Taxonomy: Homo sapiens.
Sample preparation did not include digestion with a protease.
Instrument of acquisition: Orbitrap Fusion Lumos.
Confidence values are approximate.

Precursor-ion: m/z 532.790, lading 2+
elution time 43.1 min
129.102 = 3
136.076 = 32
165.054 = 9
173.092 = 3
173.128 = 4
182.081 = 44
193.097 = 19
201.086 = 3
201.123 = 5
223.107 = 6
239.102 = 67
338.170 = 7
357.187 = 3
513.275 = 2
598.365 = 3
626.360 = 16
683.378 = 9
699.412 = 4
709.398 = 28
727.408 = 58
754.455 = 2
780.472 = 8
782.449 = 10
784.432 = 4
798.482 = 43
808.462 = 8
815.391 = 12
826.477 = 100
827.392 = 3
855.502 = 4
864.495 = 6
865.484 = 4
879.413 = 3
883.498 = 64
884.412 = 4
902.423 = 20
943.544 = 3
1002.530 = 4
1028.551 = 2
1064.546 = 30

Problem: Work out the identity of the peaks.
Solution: 182.081 y_1+ +Y, 239.102 y_2+ +G, 338.170 y_3+ +V, 864.495 y_8+, 201.086 b_2+ +AE, 357.187 b_3+ +R, 513.275 b_5+ +VG, 626.360 b_6+ +L, 727.408 b_7+ +T, 826.477 b_8+ +V, 883.498 b_9+ +G, 709.398 b_7-H2O+, 808.462 b_8-H2O+, 865.484 b_9-H2O+, 173.092 a_2+, 598.365 a_6+, 699.412 a_7+, 798.482 a_8+, 855.502 a_9+, 173.128 int(TV-CO), 201.123 int(TV), 136.076 imm(Y)

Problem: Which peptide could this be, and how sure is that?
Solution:
  AERVGLTVGY, probability 99%
Likely interfering peptide: YSDKYGLGY (2+), giving 815.391 y_7+, 827.392 b_7+, 884.412 b_8+, 902.423 y_8+